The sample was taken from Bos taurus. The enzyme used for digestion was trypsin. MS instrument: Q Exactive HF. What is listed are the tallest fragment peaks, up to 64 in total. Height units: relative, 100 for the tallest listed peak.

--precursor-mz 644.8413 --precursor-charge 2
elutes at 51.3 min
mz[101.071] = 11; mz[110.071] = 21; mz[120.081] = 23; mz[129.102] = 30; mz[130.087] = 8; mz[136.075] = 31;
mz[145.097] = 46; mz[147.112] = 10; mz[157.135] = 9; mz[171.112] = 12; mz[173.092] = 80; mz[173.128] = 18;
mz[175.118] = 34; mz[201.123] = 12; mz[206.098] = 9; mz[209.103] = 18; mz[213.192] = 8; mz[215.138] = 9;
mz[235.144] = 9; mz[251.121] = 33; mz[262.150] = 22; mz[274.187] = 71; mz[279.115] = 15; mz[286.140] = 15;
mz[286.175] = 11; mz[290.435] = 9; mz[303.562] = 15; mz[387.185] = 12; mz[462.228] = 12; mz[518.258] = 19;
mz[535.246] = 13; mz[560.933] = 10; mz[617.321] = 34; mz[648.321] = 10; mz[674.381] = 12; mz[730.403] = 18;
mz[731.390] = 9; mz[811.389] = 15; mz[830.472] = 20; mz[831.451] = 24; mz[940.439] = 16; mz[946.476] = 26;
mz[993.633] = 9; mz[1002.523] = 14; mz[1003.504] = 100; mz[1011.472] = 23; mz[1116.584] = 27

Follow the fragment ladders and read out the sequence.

Since the precursor at m/z 644.8413 has charge 2+, its neutral mass is 1287.668 Da.

From a start of water plus a proton (19.018), the y ions read from the C-terminal end:
y1 175.118: +156.100 = R
y2 274.187: +99.069 = V
y4 518.258: +244.071 = perhaps D + E, or M(+15.99) + P (order unknown)
y5 617.321: +99.063 = V
y6 730.403: +113.082 = L/I
y7 831.451: +101.048 = T
y8 946.476: +115.025 = D
y9 1003.504: +57.028 = G
y10 1116.584: +113.080 = L/I
The whole peptide (MH+) lies 172.09 above the last y ion, matching perhaps A + T (order unknown)

Here is the b series, read from the N-terminus and starting from a proton (1.007):
b2 173.092: +172.085 = perhaps A + T (order unknown)
b3 286.175: +113.083 = L/I

These singly charged ions give only part of the sequence: <172.085>LGDTLV<244.071>VR. L is written for L/I.

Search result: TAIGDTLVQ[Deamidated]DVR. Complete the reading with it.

- TA: calculated 172.085, observed 172.085
- Q[Deamidated]D: calculated 244.070, observed 244.071
Total: 1287.667 Da calculated, 1287.668 Da from the precursor.

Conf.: 0.95
Assigned peaks: 1003.504 is y9 | 173.092 is b2 | 274.187 is y2 | 145.097 is a2 | 175.118 is y1 | 617.321 is y5 | 1116.584 is y10 | 946.476 is y8 | 831.451 is y7 | 518.258 is y4 | 730.403 is y6 | 286.140 is IGD internal | 171.112 is IG internal | 387.185 is IGDT internal | 286.175 is b3 | 215.138 is TL internal